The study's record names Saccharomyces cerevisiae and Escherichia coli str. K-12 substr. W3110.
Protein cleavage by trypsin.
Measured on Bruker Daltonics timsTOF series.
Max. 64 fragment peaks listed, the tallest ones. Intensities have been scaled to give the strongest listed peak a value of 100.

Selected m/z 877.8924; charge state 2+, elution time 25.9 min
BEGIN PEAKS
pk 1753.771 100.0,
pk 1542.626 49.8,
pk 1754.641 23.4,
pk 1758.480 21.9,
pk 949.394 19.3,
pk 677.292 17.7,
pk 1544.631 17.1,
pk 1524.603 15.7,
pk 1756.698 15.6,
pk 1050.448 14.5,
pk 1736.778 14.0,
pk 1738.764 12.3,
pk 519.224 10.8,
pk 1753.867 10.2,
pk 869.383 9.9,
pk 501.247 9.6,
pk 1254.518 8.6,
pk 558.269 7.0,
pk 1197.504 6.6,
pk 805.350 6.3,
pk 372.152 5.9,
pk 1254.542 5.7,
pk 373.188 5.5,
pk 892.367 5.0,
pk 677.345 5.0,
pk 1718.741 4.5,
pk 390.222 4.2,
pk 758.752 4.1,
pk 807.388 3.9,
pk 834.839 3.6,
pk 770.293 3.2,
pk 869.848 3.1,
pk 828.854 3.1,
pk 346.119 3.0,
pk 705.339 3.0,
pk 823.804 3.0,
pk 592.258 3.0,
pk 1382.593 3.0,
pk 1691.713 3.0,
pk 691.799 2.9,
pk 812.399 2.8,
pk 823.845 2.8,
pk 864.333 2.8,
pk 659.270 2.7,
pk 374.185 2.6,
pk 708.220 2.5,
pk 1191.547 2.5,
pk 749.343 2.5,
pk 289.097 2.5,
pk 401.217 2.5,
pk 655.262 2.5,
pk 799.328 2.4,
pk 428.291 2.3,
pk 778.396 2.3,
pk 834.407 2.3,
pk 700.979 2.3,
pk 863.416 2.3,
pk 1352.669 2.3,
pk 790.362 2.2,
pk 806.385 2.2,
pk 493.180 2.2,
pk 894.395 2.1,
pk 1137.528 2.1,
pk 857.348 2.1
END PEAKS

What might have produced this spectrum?
VIC[Carbamidomethyl]QGFTGSQGTFHSE
Confidence: very high
Runners-up: none found

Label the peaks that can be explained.
372.152 y3
519.224 y4
677.292 y6
805.350 y7
892.367 y8
949.394 y9
1050.448 y10
1197.504 y11
1254.542 y12
1382.593 y13
691.799 y13 2+
1542.626 y14
373.188 b3
501.247 b4
558.269 b5
705.339 b6
806.385 b7
863.416 b8
659.270 y6-H2O
1524.603 y14-H2O
677.345 a6
778.396 a7
869.383 precursor-NH3 2+
346.119 internal C[Carbamidomethyl]QG

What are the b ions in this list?
b3, b4, b5, b6, b7 and b8.

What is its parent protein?
Succinate--CoA ligase [ADP-forming] subunit alpha (sucD, P0AGF1, Escherichia coli), residues 11 to 26.